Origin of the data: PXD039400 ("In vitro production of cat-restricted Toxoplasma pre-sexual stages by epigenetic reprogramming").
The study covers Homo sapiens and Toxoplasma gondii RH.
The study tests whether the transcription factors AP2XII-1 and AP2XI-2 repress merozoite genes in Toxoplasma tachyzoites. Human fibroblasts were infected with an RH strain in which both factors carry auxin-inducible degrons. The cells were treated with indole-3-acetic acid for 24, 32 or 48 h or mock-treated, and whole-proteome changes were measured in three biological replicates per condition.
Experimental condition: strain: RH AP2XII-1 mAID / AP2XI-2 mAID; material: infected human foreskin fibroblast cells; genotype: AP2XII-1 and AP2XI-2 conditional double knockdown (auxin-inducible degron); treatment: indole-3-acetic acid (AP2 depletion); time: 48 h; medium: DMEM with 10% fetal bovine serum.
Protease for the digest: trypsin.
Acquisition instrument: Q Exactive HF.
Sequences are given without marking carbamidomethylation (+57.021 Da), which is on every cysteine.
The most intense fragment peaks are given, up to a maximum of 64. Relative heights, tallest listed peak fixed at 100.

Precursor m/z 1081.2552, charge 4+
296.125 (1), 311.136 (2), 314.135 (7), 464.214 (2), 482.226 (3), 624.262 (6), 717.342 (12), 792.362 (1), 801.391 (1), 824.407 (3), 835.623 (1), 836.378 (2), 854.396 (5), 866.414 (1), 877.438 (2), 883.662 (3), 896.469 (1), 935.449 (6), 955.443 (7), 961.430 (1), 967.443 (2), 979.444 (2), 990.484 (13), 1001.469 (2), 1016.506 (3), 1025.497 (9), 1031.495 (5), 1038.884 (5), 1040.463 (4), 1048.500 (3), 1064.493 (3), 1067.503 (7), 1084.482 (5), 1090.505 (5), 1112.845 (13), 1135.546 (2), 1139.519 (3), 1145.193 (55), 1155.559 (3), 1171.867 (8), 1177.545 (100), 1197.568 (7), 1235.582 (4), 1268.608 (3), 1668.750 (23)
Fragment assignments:
717.342: y6+
854.396: y7+
955.443: y8+
1084.482: y9+
1197.568: y10+
1268.608: y11+
877.438: y15++
990.484: y17++
1090.505: y19++
1668.750: y30++
1112.845: y30+++
1145.193: y31+++
1177.545: y32+++
311.136: b3+
624.262: b6+
792.362: b8+
836.378: y7-H2O+
296.125: PDT-H2O internal
314.135: PDT internal
482.226: PDTPA internal
Proposed sequence: [Gln->pyro-Glu]-QAQPDTPAPPPASEEQVESAEEAPEKLDEALETHPEDTQK
Confidence in the match: fairly high, 90%
Other contenders: none close
PTMs: cyclisation to pyroglutamate on the N-terminus
Molecular formula: C183H281N47O74
Theoretical neutral mass: 4320.9670 Da
Error: +5.7 ppm
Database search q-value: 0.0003
Protein's organism: Toxoplasma gondii
Observed mass: 4320.992 Da
Order not shown by the fragments: Q1-Q3, P4-T6, P7-A8, P11-E21, E22-A23, P24-E25, K26-E29, P35-K40